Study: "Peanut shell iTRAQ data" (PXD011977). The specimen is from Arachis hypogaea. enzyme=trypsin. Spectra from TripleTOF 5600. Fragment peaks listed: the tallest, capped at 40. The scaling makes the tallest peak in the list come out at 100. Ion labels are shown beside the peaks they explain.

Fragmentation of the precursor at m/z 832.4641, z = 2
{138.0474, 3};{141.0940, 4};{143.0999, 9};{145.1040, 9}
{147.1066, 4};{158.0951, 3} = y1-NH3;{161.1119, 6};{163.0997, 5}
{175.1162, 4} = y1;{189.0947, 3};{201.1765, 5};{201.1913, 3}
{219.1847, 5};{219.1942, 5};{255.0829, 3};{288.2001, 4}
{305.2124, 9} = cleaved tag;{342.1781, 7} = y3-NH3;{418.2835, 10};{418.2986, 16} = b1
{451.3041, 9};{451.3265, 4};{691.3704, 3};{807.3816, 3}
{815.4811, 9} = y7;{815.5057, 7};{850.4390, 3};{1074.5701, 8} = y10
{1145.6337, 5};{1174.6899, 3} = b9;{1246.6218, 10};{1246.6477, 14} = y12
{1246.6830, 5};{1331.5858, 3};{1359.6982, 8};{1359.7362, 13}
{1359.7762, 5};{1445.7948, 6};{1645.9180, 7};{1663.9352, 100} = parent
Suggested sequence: [iTRAQ8plex]-ITAGSDVLLMPSR, probability 0.90
Mods: an iTRAQ 8-plex tag on the N-terminus; Calculated monoisotopic mass: 1662.9281 Da; Precursor mass error: -8.7 ppm; Share of listed intensity explained: 51%; Backbone bonds with an ion: 5 of 12; Organism: Arachis hypogaea; Observed mass: 1662.914 Da